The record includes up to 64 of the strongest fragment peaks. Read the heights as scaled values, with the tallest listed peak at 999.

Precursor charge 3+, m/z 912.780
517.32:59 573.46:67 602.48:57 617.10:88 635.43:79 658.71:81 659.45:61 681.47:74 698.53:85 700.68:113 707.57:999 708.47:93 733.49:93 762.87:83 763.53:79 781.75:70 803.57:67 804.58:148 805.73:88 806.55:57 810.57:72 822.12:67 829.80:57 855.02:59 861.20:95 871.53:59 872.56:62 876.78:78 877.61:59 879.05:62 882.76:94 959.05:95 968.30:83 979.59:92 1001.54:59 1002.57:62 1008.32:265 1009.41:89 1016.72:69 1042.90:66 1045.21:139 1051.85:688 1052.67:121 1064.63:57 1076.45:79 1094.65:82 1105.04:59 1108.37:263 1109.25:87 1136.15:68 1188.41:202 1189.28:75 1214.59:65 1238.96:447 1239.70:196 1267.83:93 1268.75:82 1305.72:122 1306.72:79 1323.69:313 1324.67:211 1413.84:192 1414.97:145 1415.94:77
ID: FITC(+57.02)ISGEWTQPPQC(+71.04)IATDELKK 0.70; else other 0.30
Precursor neutral mass: 2735.318 Da
What each peak is:
517.32 59 y4
573.46 67 ?
602.48 57 ?
617.10 88 ?
635.43 79 b5
658.71 81 ?
659.45 61 ?
681.47 74 ?
698.53 85 y12-H2O++
700.68 113 ?
707.57 999 y12++
708.47 93 ?
733.49 93 y6
762.87 83 ?
763.53 79 ?
781.75 70 ?
803.57 67 ?
804.58 148 y7
805.73 88 y7 M+1
806.55 57 ?
810.57 72 ?
822.12 67 y14++
829.80 57 ?
855.02 59 ?
861.20 95 ?
871.53 59 ?
872.56 62 ?
876.78 78 ?
877.61 59 ?
879.05 62 ?
882.76 94 ?
959.05 95 ?
968.30 83 ?
979.59 92 y16++
1001.54 59 ?
1002.57 62 b17++
1008.32 265 y17++
1009.41 89 ?
1016.72 69 ?
1042.90 66 ?
1045.21 139 ?
1051.85 688 y18++
1052.67 121 ?
1064.63 57 ?
1076.45 79 ?
1094.65 82 b9
1105.04 59 ?
1108.37 263 y19++
1109.25 87 ?
1136.15 68 ?
1188.41 202 y20++
1189.28 75 ?
1214.59 65 ?
1238.96 447 y21++
1239.70 196 ?
1267.83 93 ?
1268.75 82 ?
1305.72 122 b11-H2O
1306.72 79 b11-H2O M+1
1323.69 313 b11
1324.67 211 b11 M+1
1413.84 192 y12
1414.97 145 y12 M+1
1415.94 77 ?

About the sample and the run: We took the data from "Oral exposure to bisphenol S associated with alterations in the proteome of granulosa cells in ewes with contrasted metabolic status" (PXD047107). This one is from Ovis aries. Experimental condition: strain: Ile-de-France; material: granulosa cells from preovulatory follicles; fraction: gel band 1. Enzyme: trypsin. Run on LTQ Orbitrap Velos. MS2 resolution: low (0.5 m/z tolerance).